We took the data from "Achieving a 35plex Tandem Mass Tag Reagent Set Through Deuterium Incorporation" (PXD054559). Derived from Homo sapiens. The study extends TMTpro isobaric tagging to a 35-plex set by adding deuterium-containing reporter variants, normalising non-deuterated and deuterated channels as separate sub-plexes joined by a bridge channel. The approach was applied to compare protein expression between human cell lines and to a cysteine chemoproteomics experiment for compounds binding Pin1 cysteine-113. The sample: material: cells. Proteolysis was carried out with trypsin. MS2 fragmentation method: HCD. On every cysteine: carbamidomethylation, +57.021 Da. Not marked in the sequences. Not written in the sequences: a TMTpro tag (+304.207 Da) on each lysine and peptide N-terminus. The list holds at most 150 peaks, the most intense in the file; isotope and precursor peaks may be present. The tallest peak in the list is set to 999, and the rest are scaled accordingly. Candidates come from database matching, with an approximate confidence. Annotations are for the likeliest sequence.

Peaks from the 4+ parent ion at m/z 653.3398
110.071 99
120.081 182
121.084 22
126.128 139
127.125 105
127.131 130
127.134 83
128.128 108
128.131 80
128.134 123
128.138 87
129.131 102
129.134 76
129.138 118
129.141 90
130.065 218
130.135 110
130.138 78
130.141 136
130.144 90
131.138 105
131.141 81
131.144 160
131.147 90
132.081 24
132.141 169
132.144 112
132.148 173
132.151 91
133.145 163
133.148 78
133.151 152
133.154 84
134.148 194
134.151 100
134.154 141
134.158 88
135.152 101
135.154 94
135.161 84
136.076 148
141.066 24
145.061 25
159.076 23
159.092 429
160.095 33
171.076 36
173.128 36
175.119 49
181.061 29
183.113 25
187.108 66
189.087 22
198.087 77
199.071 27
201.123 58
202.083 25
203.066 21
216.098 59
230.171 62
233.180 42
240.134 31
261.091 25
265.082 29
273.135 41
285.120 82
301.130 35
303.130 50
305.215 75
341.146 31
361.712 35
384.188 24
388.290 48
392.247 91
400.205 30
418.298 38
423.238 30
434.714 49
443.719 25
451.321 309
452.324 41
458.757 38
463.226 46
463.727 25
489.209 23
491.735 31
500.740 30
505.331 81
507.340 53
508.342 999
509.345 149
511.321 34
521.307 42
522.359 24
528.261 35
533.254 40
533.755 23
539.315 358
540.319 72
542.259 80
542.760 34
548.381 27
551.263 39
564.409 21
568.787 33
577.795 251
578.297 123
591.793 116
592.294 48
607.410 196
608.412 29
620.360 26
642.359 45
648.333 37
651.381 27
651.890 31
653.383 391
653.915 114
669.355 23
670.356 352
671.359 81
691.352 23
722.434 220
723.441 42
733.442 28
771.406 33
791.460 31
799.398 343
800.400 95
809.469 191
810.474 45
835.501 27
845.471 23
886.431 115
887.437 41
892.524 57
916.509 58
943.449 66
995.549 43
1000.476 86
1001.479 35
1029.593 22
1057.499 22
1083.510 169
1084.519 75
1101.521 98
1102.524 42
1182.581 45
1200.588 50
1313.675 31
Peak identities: 451.321 [y1] | 508.342 [y2] | 607.410 [y3] | 722.434 [y4] | 809.469 [y5] | 995.549 [y6] | 392.247 [b1] | 539.315 [b2] | 670.356 [b3] | 799.398 [b4] | 886.431 [b5] | 943.449 [b6] | 1000.476 [b7] | 1101.521 [b8] | 1200.588 [b9] | 1313.675 [b10] | 791.460 [y5-H2O] | 521.307 [b2-H2O] | 1083.510 [b8-H2O] | 1182.581 [b9-H2O] | 511.321 [a2] | 642.359 [a3] | 771.406 [a4] | 141.066 [int(GT-H2O)] | 145.061 [int(SG)] | 159.076 [int(GT)] | 171.076 [int(ST-H2O)] | 173.128 [int(TV-CO)] | 183.113 [int(TV-H2O)] | 189.087 [int(ST)] | 198.087 [int(TN-H2O)] | 201.123 [int(TV)] | 202.083 [int(SGG)] | 203.066 [int(SD)] | 216.098 [int(TN)] | 261.091 [int(ME)] | 273.135 [int(NW-CO)] | 285.120 [int(STN-H2O)] | 301.130 [int(NW)] | 303.130 [int(STN)] | 489.209 [int(STNW)] | 120.081 [imm F] | 159.092 [imm W] | 305.215 [intact tag] | 126.128 [reporter ion] | 127.125 [reporter ion] | 127.131 [reporter ion] | 127.134 [reporter ion] | 128.128 [reporter ion] | 128.131 [reporter ion] | 128.134 [reporter ion] | 128.138 [reporter ion] | 129.131 [reporter ion] | 129.134 [reporter ion] | 129.138 [reporter ion] | 129.141 [reporter ion] | 130.135 [reporter ion] | 130.138 [reporter ion] | 130.141 [reporter ion] | 130.144 [reporter ion] | 131.138 [reporter ion] | 131.141 [reporter ion] | 131.144 [reporter ion] | 131.147 [reporter ion] | 132.141 [reporter ion] | 132.144 [reporter ion] | 132.148 [reporter ion] | 132.151 [reporter ion] | 133.145 [reporter ion] | 133.148 [reporter ion] | 133.151 [reporter ion] | 133.154 [reporter ion] | 134.148 [reporter ion] | 134.151 [reporter ion] | 134.154 [reporter ion] | 134.158 [reporter ion] | 135.152 [reporter ion] | 135.154 [reporter ion] | 135.161 [reporter ion] | 121.084 [imm F iso1] | 160.095 [imm W iso1] | 452.324 [y1 iso1] | 509.345 [y2 iso1] | 540.319 [b2 iso1] | 608.412 [y3 iso1] | 671.359 [b3 iso1] | 723.441 [y4 iso1] | 800.400 [b4 iso1] | 810.474 [y5 iso1] | 887.437 [b5 iso1] | 1001.479 [b7 iso1] | 1084.519 [b8-H2O iso1] | 1102.524 [b8 iso1]
Proposed peptides:
#1 SFMESGGTVLSTNWSDVGK - 99%
Modifications: only the fixed ones | Elemental formula: C102[13C]14H182N24[15N]4O37S | Intensity explained: 76% | Bond coverage: 16 of 18 | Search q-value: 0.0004 | Protein: Protein SGT1 homolog (SUGT1, Q9Y2Z0) | Residues: 331-349 | Protein's organism: Homo sapiens | Measured neutral mass: 2609.330 Da | Residues whose order the peaks leave open: S11-N13